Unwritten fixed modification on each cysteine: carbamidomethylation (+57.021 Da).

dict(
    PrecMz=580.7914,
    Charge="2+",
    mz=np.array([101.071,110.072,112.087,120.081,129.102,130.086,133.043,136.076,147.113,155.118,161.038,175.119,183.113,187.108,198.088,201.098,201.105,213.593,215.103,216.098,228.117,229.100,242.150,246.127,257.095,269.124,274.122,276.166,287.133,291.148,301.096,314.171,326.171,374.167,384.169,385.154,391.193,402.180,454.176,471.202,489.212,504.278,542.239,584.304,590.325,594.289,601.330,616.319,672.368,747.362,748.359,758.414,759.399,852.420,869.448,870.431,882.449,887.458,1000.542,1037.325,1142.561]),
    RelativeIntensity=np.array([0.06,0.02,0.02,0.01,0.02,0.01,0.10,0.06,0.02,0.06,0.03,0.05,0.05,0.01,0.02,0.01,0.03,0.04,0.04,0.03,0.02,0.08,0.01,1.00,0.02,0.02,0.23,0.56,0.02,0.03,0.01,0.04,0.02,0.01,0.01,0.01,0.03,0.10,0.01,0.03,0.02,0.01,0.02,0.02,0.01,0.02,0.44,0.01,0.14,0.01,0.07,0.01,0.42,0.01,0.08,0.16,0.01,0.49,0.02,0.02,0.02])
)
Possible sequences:
- CIQSAPIDTR (secure)
Modified residues: only the fixed ones | Formula: C47H81N15O17S | Precursor mass error: +2.3 ppm | Cleavages seen: 9 of 9 | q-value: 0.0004 | Neutral mass: 1159.568 Da | Order taken from the database: none
Fragment annotation:
y1: 175.119
y2: 276.166
y3: 391.193
y4: 504.278
y5: 601.330
y6: 672.368
y7: 759.399
y8: 887.458
y9: 1000.542
b2: 274.122
b3: 402.180
b4: 489.212
y3-17: 374.167
y5-17: 584.304
y8-18: 869.448
y8-17: 870.431
b3-18: 384.169
b3-17: 385.154
b4-18: 471.202
b5-18: 542.239
a1: 133.043
a2: 246.127
int. QS-18: 198.088
int. QS: 216.098
int. IQ: 242.150
int. QSA-18: 269.124
int. QSA: 287.133
int. PID: 326.171
Imm-Q: 101.071
Imm-R-17: 112.087

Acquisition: Species: Nicotiana benthamiana. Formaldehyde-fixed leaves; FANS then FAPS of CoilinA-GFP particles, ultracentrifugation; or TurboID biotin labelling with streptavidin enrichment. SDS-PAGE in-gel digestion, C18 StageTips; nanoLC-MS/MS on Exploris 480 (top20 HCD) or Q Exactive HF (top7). Experimental condition: material: leaf; extract: streptavidin-enriched biotinylated proteins; treatment: biotin labelling; method: Q Exactive HF, top7; pooled peak list. Enzymatic digestion was performed using trypsin. Fragments with a clear isotope pattern were recalculated as singly charged ions.